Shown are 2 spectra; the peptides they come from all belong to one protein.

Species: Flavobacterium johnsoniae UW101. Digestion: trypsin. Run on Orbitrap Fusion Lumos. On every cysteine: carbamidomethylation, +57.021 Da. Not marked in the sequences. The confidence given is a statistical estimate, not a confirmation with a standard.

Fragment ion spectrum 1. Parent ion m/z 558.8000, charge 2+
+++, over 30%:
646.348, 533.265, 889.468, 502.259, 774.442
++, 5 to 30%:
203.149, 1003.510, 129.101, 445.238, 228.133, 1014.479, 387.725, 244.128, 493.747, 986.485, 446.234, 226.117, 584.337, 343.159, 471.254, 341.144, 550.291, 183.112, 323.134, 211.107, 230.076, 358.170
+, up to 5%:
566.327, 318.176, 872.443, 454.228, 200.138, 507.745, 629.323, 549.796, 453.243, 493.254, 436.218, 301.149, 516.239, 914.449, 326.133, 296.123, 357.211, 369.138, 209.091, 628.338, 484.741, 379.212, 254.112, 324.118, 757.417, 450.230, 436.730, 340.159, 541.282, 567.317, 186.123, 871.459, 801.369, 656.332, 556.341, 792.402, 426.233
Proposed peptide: INDKLSQDR[+28.0313] (probable)
Explained peaks:
186.12  y1-NH3
200.14  a2
203.15  y1
211.11  b2-NH3
228.13  b2
230.08  int. ND
244.13  int. DK
301.15  y2-NH3
318.18  y2
326.13  b3-NH3
343.16  b3
357.21  int. DKL
358.17  int. NDK
379.21  y6-NH3++
387.73  y6++
436.73  y7-NH3++
445.24  y7++
446.23  y3
453.24  b4-H2O
454.23  b4-NH3
471.25  b4
493.25  y8-H2O++
493.75  y8-NH3++
502.26  y8++
516.24  y4-NH3
533.27  y4
549.80  p-H2O++
550.29  p-NH3++
556.34  a5
566.33  b5-H2O
584.34  b5
628.34  y5-H2O
629.32  y5-NH3
646.35  y5
757.42  y6-NH3
774.44  y6
871.46  y7-H2O
872.44  y7-NH3
889.47  y7
914.45  b8
986.49  y8-NH3
1003.51  y8

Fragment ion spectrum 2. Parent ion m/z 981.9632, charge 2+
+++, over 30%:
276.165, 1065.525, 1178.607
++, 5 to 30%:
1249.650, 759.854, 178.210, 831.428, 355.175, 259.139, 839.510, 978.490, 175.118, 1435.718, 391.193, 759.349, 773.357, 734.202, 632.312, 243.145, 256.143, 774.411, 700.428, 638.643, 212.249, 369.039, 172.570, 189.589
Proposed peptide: DSNNPWAISFGVNAVDTR (secure)
Explained peaks:
175.12  y1
259.14  y2-NH3
276.17  y2
355.18  int. PWA
391.19  y3
774.41  y7
831.43  y8
978.49  y9
1065.53  y10
1178.61  y11
1249.65  y12
1435.72  y13

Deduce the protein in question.
OmpA/MotB domain protein (Fjoh_0697, A5FM39).

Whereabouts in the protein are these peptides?
DSNNPWAISFGVNAVDTR (23-40), INDKLSQDR (422-430).

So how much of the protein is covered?
The covered part amounts to 27 of 487 residues (6%).